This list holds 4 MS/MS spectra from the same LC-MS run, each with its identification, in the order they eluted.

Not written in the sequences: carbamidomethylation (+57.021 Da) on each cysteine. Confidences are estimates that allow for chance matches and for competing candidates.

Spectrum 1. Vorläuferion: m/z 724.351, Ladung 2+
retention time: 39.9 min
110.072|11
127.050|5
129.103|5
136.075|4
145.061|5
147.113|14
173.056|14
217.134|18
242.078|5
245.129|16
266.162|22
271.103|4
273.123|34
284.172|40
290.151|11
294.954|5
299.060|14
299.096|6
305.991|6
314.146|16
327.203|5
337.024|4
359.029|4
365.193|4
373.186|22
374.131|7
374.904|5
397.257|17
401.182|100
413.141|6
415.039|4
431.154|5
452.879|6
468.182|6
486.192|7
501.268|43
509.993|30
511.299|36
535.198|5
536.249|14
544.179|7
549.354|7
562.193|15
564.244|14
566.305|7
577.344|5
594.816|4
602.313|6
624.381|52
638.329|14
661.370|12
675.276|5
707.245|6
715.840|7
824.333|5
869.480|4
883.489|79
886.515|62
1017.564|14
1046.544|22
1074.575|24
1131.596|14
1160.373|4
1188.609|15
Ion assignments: y1 = 147.113, y2 = 284.172, y3 = 397.257, y4 = 511.299, y5 = 624.381, y7 = 886.515, y8 = 1017.564, y9 = 1074.575, y10 = 1131.596, y10^2 = 566.305, y11 = 1188.609, y11^2 = 594.816, y12^2 = 638.329, b2 = 173.056, b5 = 374.131, b6 = 431.154, b7 = 562.193, b9 = 824.333, y1-H2O = 129.103, y2-H2O = 266.162, y7-NH3 = 869.480, b3-H2O = 242.078, b4-H2O = 299.096, b6-H2O = 413.141, b7-H2O = 544.179, b8-H2O = 707.245, a2 = 145.061, prec-NH3^2 = 715.840, internal VIN = 327.203, internal NLH = 365.193, H immonium = 110.072, Y immonium = 136.075
Possible identities:
* GDSGGGMYVINLHK 0.99
Mods: none
Share of listed intensity explained: 46%
From protein: DNA-directed RNA polymerase III subunit RPC3 (POLR3C, Q9BUI4)
Precursor neutral mass: 1446.687 Da

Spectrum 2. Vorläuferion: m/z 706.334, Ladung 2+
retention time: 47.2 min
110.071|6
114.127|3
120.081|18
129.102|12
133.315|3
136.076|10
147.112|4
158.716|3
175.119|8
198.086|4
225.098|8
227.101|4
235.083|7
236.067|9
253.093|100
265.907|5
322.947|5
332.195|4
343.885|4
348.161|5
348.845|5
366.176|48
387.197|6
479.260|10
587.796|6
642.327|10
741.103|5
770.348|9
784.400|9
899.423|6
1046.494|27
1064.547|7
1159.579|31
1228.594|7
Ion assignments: y1 = 147.112, y3 = 332.195, y4 = 479.260, y5 = 642.327, y7 = 784.400, y8 = 899.423, y9 = 1046.494, y10 = 1159.579, b2 = 253.093, b3 = 366.176, b7 = 770.348, y1-H2O = 129.102, b2-H2O = 235.083, b3-H2O = 348.161, a2 = 225.098, H immonium = 110.071, F immonium = 120.081, Y immonium = 136.076
Possible identities:
* DHLFDAAYFGQK 0.99
Mods: none
Share of listed intensity explained: 80%
From protein: DNA-directed RNA polymerase III subunit RPC1 (POLR3A, O14802)
Precursor neutral mass: 1410.653 Da

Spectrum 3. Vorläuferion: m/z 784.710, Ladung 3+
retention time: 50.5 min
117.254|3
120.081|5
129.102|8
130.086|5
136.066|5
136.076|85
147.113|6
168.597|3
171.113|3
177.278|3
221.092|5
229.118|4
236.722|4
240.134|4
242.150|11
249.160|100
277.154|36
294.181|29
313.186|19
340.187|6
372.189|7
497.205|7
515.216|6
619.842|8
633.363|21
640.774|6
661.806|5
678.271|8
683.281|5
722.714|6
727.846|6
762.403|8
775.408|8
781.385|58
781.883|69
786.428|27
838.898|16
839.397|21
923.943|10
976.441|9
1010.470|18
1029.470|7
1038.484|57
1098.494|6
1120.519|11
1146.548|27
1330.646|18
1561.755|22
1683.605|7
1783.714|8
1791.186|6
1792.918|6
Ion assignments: y1 = 147.113, y2 = 294.181, y5 = 633.363, y6 = 762.403, y11^2 = 661.806, y14 = 1561.755, y14^2 = 781.385, y15^2 = 838.898, y17^2 = 923.943, y20^2 = 1038.484, b2 = 277.154, y1-H2O = 129.102, y1-NH3 = 130.086, y20-H2O^2 = 1029.470, a2 = 249.160, internal GL = 171.113, internal YG = 221.092, internal LD = 229.118, internal PAA = 240.134, internal EPL = 340.187, F immonium = 120.081, Y immonium = 136.076, y14^2 iso1 = 781.883, y15^2 iso1 = 839.397
Possible identities:
* IYGGDGLDPAAMEGKDEPLEFK 0.90
Mods: none
Share of listed intensity explained: 70%
From protein: DNA-directed RNA polymerase III subunit RPC1 (POLR3A, O14802)
Precursor neutral mass: 2351.108 Da

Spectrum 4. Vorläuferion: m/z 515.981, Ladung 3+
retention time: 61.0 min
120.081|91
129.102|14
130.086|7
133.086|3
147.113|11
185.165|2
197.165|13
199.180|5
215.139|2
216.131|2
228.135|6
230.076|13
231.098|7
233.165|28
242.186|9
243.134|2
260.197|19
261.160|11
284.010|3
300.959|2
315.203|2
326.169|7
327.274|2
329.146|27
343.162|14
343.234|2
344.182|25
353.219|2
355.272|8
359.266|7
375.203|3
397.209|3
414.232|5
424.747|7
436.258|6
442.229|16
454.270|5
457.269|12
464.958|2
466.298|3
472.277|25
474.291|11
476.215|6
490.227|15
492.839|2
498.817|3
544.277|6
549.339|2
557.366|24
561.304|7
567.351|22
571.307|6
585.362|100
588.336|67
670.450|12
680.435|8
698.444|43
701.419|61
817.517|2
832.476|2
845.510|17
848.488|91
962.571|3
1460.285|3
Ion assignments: y1 = 147.113, y2 = 260.197, y3 = 359.266, y4 = 474.291, y5 = 588.336, y6 = 701.419, y7 = 848.488, y7^2 = 424.747, b2 = 242.186, b3 = 343.234, b4 = 472.277, b5 = 585.362, b6 = 698.444, b7 = 845.510, y1-H2O = 129.102, y1-NH3 = 130.086, y4-NH3 = 457.269, y5-NH3 = 571.307, b4-H2O = 454.270, b5-H2O = 567.351, b6-H2O = 680.435, a5 = 557.366, a6 = 670.450, a7 = 817.517, internal LT = 215.139, internal LN = 228.135, internal ND = 230.076, internal TE = 231.098, internal IF-CO = 233.165, internal EI = 243.134, internal IF = 261.160, internal LTE-H2O = 326.169, internal NDV = 329.146, internal LND = 343.162, internal LTE = 344.182, internal FLN = 375.203, internal LNDV = 442.229, internal FLND = 490.227, F immonium = 120.081
Possible identities:
* KLTEIIFLNDVIK 0.99
Mods: none
Share of listed intensity explained: 90%
From protein: DNA-directed RNA polymerase III subunit RPC1 (POLR3A, O14802)
Precursor neutral mass: 1544.921 Da

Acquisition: The analysed material came from Homo sapiens. Note that fragmentation was by HCD.